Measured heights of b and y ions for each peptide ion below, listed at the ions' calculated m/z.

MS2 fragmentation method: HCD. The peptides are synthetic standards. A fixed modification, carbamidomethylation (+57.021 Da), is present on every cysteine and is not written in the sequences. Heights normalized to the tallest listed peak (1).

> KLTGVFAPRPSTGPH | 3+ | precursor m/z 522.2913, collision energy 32
156.077 ... 0.147 y1
242.186 ... 0.137 b2
250.166 ... 0.032 b5(2+)
253.130 ... 0.105 y2
298.145 ... 0.011 y6(2+)
310.151 ... 0.053 y3
343.234 ... 0.084 b3
376.196 ... 0.021 y7(2+)
411.199 ... 0.032 y4
424.722 ... 0.074 y8(2+)
460.241 ... 0.084 y9(2+)
485.795 ... 0.021 b9(2+)
499.324 ... 0.032 b5
533.775 ... 0.274 y10(2+)
583.309 ... 0.137 y11(2+)
595.283 ... 0.074 y6
611.820 ... 0.316 y12(2+)
628.362 ... 0.021 b12(2+)
646.392 ... 0.021 b6
656.872 ... 0.189 b13(2+)
662.344 ... 1.000 y13(2+)
705.399 ... 0.032 b14(2+)
717.429 ... 0.021 b7
718.886 ... 0.326 y14(2+)
848.437 ... 0.274 y8
919.474 ... 0.116 y9
1066.543 ... 0.179 y10
1222.633 ... 0.032 y12

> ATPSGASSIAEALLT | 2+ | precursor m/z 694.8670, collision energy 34
120.066 ... 0.300 y1
173.092 ... 0.580 b2
233.150 ... 1.000 y2
270.145 ... 0.040 b3
414.198 ... 0.120 b5
485.235 ... 0.210 b6
659.299 ... 0.080 b8
772.384 ... 0.260 b9
843.421 ... 0.290 b10
972.463 ... 0.370 b11
1043.500 ... 0.530 b12
1156.584 ... 0.120 b13

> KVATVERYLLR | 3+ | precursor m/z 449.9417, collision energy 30
175.119 ... 0.060 y1
228.171 ... 0.020 b2
360.729 ... 0.040 y5(2+)
474.785 ... 0.020 y7(2+)
525.309 ... 0.100 y8(2+)
560.827 ... 1.000 y9(2+)
564.350 ... 0.020 y4
610.362 ... 0.900 y10(2+)

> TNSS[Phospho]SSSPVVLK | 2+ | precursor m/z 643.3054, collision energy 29
147.113 ... 0.410 y1
216.098 ... 1.000 b2
260.197 ... 0.500 y2
303.130 ... 0.260 b3
359.265 ... 0.310 y3
535.760 ... 0.080 y10(2+)
555.386 ... 0.340 y5
592.782 ... 0.120 y11(2+)
642.419 ... 0.210 y6
729.451 ... 0.290 y7
983.481 ... 0.180 y9
1070.513 ... 0.550 y10

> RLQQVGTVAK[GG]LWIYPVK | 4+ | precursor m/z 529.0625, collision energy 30
147.113 ... 0.230 y1
199.629 ... 0.030 b3(2+)
246.181 ... 0.110 y2
263.658 ... 0.130 b4(2+)
270.192 ... 0.180 b2
343.234 ... 0.650 y3
398.251 ... 0.440 b3
411.245 ... 0.030 y9(3+)
477.950 ... 0.030 y11(3+)
506.297 ... 0.650 y4
526.310 ... 1.000 b4
580.845 ... 0.050 y8(2+)
616.364 ... 0.130 y9(2+)
619.381 ... 0.350 y5
623.356 ... 0.030 b15(3+)
625.378 ... 0.170 b5
654.891 ... 0.040 b11(2+)
665.898 ... 0.110 y10(2+)
682.399 ... 0.090 b6
744.932 ... 0.120 y12(2+)
783.447 ... 0.100 b7
794.466 ... 0.040 y13(2+)
805.461 ... 0.360 y6
882.516 ... 0.080 b8
918.545 ... 0.240 y7
953.553 ... 0.090 b9
1160.683 ... 0.070 y8
1231.720 ... 0.090 y9

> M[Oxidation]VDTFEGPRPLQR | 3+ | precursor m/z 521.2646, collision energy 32
175.119 ... 0.080 y1
247.111 ... 0.050 b2
362.138 ... 0.020 b3
383.738 ... 0.020 y6(2+)
412.248 ... 0.280 y7(2+)
476.770 ... 0.120 y8(2+)
513.314 ... 0.050 y4
550.304 ... 0.120 y9(2+)
600.828 ... 0.430 y10(2+)
658.341 ... 1.000 y11(2+)
707.875 ... 0.200 y12(2+)

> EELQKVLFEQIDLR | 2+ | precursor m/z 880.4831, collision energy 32
175.119 ... 0.110 y1
259.092 ... 0.320 b2
288.203 ... 0.350 y2
372.177 ... 0.110 b3
403.230 ... 0.070 y3
500.235 ... 0.060 b4
516.314 ... 0.060 y4
628.330 ... 0.040 b5
630.869 ... 0.140 y10(2+)
644.373 ... 0.140 y5
694.898 ... 0.030 y11(2+)
727.398 ... 0.240 b6
751.440 ... 0.060 y12(2+)
773.415 ... 0.200 y6
815.962 ... 0.030 y13(2+)
840.483 ... 0.080 b7
920.484 ... 0.520 y7
987.551 ... 0.020 b8
1033.568 ... 1.000 y8
1132.636 ... 0.760 y9
1260.731 ... 0.400 y10
1388.790 ... 0.090 y11
1472.763 ... 0.020 b12
1501.874 ... 0.030 y12

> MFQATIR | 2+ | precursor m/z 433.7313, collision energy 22
175.119 ... 0.030 y1
279.116 ... 0.260 b2
288.203 ... 0.020 y2
294.677 ... 0.060 y5(2+)
368.211 ... 0.130 y6(2+)
389.251 ... 0.090 y3
407.175 ... 0.090 b3
460.288 ... 0.390 y4
478.212 ... 0.020 b4
588.346 ... 1.000 y5
735.415 ... 0.370 y6

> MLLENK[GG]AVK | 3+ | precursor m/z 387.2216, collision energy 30
147.113 ... 0.960 y1
245.132 ... 0.620 b2
246.181 ... 0.450 y2
317.218 ... 0.570 y3
358.216 ... 0.100 b3
458.267 ... 0.130 y7(2+)
487.258 ... 0.060 b4
559.356 ... 0.280 y4
601.301 ... 0.030 b5
673.399 ... 0.560 y5
802.442 ... 1.000 y6
915.526 ... 0.230 y7

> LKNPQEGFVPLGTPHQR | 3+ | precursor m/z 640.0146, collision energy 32
175.119 ... 0.080 y1
220.622 ... 0.020 y3(2+)
242.186 ... 0.130 b2
269.148 ... 0.090 y4(2+)
303.178 ... 0.040 y2
319.672 ... 0.010 y5(2+)
348.183 ... 0.030 y6(2+)
356.229 ... 0.120 b3
384.206 ... 0.020 b7(2+)
404.725 ... 0.030 y7(2+)
440.236 ... 0.040 y3
453.251 ... 0.490 y8(2+)
457.740 ... 0.040 b8(2+)
502.785 ... 0.030 y9(2+)
507.274 ... 0.020 b9(2+)
537.289 ... 0.390 y4
555.801 ... 0.020 b10(2+)
581.341 ... 0.010 b5
638.337 ... 0.090 y5
695.358 ... 0.580 y6
710.383 ... 0.030 b6
733.381 ... 0.020 y13(2+)
767.405 ... 0.050 b7
781.907 ... 0.080 y14(2+)
808.442 ... 0.270 y7
838.929 ... 0.020 y15(2+)
905.495 ... 1.000 y8
914.473 ... 0.200 b8
1004.564 ... 0.040 y9
1013.541 ... 0.170 b9
1208.653 ... 0.030 y11
1337.696 ... 0.020 y12